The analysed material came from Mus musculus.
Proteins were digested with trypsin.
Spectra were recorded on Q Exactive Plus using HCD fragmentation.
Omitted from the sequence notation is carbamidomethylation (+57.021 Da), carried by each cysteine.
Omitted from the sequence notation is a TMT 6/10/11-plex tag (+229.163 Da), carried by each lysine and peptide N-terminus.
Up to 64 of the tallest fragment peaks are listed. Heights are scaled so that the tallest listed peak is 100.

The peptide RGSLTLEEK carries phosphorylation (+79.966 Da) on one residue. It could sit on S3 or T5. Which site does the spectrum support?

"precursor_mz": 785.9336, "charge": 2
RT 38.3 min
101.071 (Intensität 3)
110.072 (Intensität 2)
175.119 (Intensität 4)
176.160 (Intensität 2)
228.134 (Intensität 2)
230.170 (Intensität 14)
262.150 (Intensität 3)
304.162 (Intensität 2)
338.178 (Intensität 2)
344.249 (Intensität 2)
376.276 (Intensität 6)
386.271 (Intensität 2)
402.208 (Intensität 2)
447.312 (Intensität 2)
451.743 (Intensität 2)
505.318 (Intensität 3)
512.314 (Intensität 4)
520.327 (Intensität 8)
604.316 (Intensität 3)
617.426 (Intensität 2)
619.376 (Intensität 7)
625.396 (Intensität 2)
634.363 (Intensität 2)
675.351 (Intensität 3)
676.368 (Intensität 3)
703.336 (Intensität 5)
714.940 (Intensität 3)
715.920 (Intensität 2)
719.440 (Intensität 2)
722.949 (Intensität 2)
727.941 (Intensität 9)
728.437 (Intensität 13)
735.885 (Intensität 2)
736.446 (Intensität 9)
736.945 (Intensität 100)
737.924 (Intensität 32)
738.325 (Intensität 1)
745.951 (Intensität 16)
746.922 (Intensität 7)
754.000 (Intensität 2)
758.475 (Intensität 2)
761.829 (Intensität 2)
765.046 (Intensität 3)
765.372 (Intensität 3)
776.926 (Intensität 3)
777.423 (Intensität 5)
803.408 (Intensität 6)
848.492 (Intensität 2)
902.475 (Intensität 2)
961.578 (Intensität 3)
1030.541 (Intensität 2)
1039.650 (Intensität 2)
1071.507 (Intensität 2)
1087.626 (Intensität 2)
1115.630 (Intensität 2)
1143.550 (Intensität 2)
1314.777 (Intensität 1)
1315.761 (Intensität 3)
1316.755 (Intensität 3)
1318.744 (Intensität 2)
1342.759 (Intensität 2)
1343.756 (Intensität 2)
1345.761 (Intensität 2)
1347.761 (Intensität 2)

When tested against y5+ at 848.492 and y6+ at 961.578, the placement at S3 holds and the placement at T5 does not. Site assignment: S3 (RGS[Phospho]LTLEEK).

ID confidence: secure
Interpreted peaks: 230.170 (intact tag); 376.276 (y1+); 386.271 (b1+); 505.318 (y2+); 512.314 (b3-H3PO4+); 625.396 (b4-H3PO4+); 634.363 (y3+); 736.945 (p-H3PO4++); 776.926 (p-H2O++); 777.423 (p-NH3++); 848.492 (y5+); 961.578 (y6+); 1087.626 (y8-H3PO4+)